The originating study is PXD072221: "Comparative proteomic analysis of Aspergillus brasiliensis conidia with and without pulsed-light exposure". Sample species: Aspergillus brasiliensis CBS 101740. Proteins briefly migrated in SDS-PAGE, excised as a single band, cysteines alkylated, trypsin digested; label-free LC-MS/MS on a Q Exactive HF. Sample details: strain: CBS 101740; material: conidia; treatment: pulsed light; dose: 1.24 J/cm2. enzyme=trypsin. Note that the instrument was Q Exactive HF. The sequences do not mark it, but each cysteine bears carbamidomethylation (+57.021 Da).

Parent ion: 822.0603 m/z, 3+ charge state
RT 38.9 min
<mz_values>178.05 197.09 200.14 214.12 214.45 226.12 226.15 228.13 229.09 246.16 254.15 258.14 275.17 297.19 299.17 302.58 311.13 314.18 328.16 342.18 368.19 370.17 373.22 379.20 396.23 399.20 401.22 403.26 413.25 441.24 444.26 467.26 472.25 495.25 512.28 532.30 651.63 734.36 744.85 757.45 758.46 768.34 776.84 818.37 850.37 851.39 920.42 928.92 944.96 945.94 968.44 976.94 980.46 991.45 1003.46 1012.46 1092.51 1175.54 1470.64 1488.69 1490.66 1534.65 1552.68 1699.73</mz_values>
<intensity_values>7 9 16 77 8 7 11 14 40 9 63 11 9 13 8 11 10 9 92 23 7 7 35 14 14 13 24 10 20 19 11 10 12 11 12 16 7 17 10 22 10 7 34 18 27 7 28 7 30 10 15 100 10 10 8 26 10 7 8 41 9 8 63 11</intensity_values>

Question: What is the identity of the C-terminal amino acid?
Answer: That is lysine (K).

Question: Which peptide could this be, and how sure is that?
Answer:
- VNNIAPGVFPSEM(ox)TAGESDEKQK: confident

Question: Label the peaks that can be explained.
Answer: 197.09 -> b2-NH3+; 200.14 -> int. NI-CO; 214.12 -> b2+; 226.12 -> int. APG; 228.13 -> int. NI; 229.09 -> int. NN; 254.15 -> int. PGV; 258.14 -> y2-NH3+; 275.17 -> y2+; 299.17 -> int. NIA; 311.13 -> b3-NH3+; 328.16 -> b3+; 342.18 -> int. NNI; 401.22 -> int. PGVF; 403.26 -> y3+; 413.25 -> a4+; 441.24 -> b4+; 495.25 -> b5-NH3+; 512.28 -> b5+; 532.30 -> y4+; 734.36 -> y6+; 768.34 -> y14-NH3++; 776.84 -> y14++; 818.37 -> y15-CH4SO++; 850.37 -> y15++; 920.42 -> y8+; 968.44 -> y18-NH3++; 976.94 -> y18++; 980.46 -> y19-CH4SO++; 991.45 -> y9+; 1003.46 -> y19-H2O++; 1012.46 -> y19++; 1092.51 -> y10+; 1534.65 -> y14-H2O+; 1552.68 -> y14+; 1699.73 -> y15+

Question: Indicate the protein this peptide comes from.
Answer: Uncharacterized protein (ASPBRDRAFT_137436, A0A1L9U4Y3), residues 218 to 240.

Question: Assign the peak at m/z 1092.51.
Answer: At m/z 1092.51: y10+, corresponding to the last 10 residues (TAGESDEKQK), charge 1+.

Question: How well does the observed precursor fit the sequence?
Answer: Against the calculated m/z of 822.0602, the error is +0.1 ppm.

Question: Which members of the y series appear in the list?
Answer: y2, y3, y4, y6, y8, y9, y10, y14, y15, y18 and y19.